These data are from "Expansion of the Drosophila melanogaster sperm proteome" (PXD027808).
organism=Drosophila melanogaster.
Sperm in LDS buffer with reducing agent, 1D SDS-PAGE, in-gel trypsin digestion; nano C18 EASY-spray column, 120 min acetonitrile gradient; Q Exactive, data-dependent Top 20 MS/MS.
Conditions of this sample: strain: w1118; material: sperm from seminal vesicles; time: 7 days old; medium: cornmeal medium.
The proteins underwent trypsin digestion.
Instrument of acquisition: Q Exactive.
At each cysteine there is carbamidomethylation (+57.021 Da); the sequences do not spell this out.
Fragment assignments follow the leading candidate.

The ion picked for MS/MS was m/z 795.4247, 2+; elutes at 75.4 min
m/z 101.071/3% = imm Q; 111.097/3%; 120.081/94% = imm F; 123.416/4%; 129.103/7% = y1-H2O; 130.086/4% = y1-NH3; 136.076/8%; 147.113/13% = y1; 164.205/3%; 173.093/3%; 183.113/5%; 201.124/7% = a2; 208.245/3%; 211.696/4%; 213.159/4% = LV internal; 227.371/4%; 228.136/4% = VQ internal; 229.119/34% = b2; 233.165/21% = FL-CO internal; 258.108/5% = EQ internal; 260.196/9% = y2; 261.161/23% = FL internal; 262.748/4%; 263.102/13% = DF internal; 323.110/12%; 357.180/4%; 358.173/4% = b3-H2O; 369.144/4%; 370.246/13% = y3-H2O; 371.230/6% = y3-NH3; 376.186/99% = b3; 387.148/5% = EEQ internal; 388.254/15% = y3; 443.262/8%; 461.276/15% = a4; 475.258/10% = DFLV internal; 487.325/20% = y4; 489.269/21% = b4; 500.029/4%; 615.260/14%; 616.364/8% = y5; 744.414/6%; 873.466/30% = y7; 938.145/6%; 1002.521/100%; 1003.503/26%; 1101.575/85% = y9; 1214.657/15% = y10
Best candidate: LDFLVEEQEVQIK [0.99]
Modifications: none
Chemical formula: C72H116N16O24
Theoretical neutral mass: 1588.8348 Da
Share of listed intensity explained: 72%
Bonds covered: 9 of 12
Observed mass: 1588.835 Da